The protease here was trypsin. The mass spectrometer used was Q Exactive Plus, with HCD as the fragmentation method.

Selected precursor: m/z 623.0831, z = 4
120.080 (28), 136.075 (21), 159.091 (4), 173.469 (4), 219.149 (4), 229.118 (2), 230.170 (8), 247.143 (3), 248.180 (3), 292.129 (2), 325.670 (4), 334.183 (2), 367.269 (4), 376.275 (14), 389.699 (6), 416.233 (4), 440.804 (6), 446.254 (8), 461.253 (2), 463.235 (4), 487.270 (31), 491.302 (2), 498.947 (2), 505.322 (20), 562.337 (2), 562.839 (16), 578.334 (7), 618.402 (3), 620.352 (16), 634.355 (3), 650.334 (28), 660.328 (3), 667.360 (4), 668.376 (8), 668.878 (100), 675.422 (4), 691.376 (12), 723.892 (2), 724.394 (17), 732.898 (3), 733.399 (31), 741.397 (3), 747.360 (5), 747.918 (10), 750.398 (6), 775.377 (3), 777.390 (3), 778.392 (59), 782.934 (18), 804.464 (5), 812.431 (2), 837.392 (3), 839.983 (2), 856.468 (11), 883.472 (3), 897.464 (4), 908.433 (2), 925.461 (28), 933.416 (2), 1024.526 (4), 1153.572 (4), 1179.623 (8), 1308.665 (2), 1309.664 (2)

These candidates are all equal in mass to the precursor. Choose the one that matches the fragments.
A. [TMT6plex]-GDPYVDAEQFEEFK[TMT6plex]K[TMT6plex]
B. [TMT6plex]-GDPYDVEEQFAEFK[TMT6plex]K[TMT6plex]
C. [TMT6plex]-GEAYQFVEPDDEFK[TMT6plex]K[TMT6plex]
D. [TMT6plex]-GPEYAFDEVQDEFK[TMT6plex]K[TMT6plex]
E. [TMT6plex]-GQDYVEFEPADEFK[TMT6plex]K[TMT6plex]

(C)
Matched b and y ions stand at 4 for A, 4 for B, 18 for C, 5 for D and 5 for E.

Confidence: confident, 99%
Labelled peaks: 668.878 is y7++, 778.392 is b5, 487.270 is b3, 733.399 is y8++, 120.080 is imm F, 650.334 is b4, 925.461 is b6, 136.075 is imm Y, 505.322 is y4++, 782.934 is y9++, 724.394 is y8-H2O++, 562.839 is y5++, 620.352 is y6++, 376.275 is y1, 856.468 is y10++, 446.254 is y7+++, 230.170 is tag ion, 440.804 is y3++, 750.398 is a5, 367.269 is y2++, 219.149 is internal FV-CO, 1153.572 is b8, 1024.526 is b7, 897.464 is a6, 416.233 is b2, 247.143 is internal FV, 908.433 is b6-NH3, 229.118 is internal VE, 292.129 is internal YQ
Probably mixed in: [TMT6plex]-GC[Carbamidomethyl]VNSWEEGLEK[TMT6plex] (3+), giving 618.402 is y3, 660.328 is b4, 675.422 is y4, 747.360 is b5, 804.464 is y5